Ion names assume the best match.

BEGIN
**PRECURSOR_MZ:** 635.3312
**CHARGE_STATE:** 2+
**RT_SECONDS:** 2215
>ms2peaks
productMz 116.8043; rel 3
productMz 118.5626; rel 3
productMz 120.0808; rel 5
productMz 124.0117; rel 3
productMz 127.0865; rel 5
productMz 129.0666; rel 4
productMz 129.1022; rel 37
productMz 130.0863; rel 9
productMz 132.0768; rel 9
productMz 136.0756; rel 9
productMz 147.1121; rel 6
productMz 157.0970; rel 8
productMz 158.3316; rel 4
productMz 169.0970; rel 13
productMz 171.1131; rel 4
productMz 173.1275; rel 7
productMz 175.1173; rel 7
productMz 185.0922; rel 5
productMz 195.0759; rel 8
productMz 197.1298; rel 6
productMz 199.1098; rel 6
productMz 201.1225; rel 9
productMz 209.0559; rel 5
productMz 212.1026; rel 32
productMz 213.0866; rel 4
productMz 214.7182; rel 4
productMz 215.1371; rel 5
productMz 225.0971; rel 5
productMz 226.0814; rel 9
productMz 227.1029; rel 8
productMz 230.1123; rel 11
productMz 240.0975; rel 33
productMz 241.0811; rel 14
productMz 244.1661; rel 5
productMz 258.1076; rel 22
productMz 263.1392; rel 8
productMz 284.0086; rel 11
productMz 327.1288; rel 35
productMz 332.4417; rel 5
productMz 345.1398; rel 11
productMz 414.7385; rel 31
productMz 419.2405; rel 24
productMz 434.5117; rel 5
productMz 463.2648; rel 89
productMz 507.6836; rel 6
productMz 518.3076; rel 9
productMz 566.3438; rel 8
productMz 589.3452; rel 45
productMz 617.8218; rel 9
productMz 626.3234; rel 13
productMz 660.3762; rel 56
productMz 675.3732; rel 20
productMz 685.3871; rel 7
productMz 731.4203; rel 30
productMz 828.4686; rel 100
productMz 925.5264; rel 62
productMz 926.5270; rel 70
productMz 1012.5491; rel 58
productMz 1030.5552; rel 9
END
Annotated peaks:
263.1392,y2
419.2405,y3
518.3076,y4
589.3452,y5
660.3762,y6
731.4203,y7
828.4686,y8
414.7385,y8++
925.5264,y9
463.2648,y9++
1012.5491,y10
258.1076,b2
345.1398,b3
240.0975,b2-H2O
241.0811,b2-NH3
327.1288,b3-H2O
230.1123,a2
626.3234,precursor-H2O++
157.0970,SP-CO internal
169.0970,PA internal
171.1131,AV internal
185.0922,SP internal
566.3438,PAAAVR internal
120.0808,imm. F
926.5270,y9 isotope
Assignment: QESPPAAAVRPF
Match probability: 99%
Could also be: n/a
PTMs: none | Precursor error: -2.7 ppm | Matched intensity: 73% | Bonds covered: 9 of 11 | Observed mass: 1268.648 Da | Residues the ladder does not order: Q1-E2, P11-F12

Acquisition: The biological source of the sample is Homo sapiens. Fragmentation type: HCD.